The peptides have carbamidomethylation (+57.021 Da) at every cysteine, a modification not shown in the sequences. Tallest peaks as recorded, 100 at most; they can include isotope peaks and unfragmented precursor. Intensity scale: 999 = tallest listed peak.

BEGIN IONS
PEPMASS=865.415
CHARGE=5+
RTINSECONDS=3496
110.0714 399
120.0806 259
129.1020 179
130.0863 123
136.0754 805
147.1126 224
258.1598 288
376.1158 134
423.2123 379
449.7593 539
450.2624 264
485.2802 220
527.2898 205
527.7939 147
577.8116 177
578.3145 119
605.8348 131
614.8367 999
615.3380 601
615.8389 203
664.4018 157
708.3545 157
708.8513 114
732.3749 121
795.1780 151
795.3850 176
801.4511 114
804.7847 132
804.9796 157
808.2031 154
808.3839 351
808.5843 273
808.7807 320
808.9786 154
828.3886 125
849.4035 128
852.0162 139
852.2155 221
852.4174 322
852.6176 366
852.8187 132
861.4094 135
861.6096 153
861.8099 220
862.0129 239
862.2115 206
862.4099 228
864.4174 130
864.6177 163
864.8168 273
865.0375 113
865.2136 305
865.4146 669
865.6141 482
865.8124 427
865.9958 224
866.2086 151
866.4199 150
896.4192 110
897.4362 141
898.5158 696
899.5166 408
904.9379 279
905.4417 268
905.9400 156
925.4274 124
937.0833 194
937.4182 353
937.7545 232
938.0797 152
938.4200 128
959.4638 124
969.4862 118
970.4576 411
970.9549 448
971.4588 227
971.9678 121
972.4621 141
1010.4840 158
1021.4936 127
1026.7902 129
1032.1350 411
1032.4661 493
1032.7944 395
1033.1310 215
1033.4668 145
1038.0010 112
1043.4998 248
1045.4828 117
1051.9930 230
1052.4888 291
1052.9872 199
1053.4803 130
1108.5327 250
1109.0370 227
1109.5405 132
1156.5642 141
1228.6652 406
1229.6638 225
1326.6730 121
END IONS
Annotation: y(1) +K (147.1126), y(5) (664.4018), y(6) +H (801.4511), y(7) +P (898.5158), y(7)^2 (449.7593), y(8)^2 +A (485.2802), y(11) +GTT (1228.6652), y(11)^2 (614.8367), y(21)^3 (852.4174), y(30)^3 (1156.5642), y(36)^5 (808.3839), y(1)-H2O (129.1020), y(1)-NH3 (130.0863), y(9)-NH3^2 (527.2898), y(10)-NH3^2 (577.8116), y(11)-H2O^2 (605.8348), a(2) (258.1598), parent-CH4SO^5 (852.6176), parent-H2O^5 (861.8099), parent-NH3^5 (862.0129), parent^5 (865.4146), immonium H (110.0714), immonium F (120.0806), immonium Y (136.0754), y(7)^2 M+1 (450.2624), y(9)-NH3^2 M+1 (527.7939), y(10)-NH3^2 M+1 (578.3145), y(11)^2 M+1 (615.3380), y(11)^2 M+2 (615.8389), y(36)^5 M+1 (808.5843), y(36)^5 M+2 (808.7807), y(36)^5 M+3 (808.9786), parent-CH4SO^5 M+1 (852.8187), parent-NH3^5 M+1 (862.2115), parent-NH3^5 M+2 (862.4099), parent^5 M+1 (865.6141), parent^5 M+2 (865.8124), y(7) M+1 (899.5166), y(11) M+1 (1229.6638)
Proposed peptides:
1. WVPGSESLFLVAHSSGNM[+15.9949]YLYNVEHTCGTTAPHYQLLK | 0.90
PTMs: oxidation on M18; Share of listed intensity explained: 51%; Bond coverage: 9 of 37; Protein's organism: Homo sapiens; Observed mass: 4322.039 Da; Order not shown by the fragments: W1-V2, P3-L8, F9-N17, M18-C27, G28-T30, Y34-L37

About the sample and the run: The sample was taken from Homo sapiens. The peptides come from proteins digested with trypsin. Precursor fragmentation: HCD.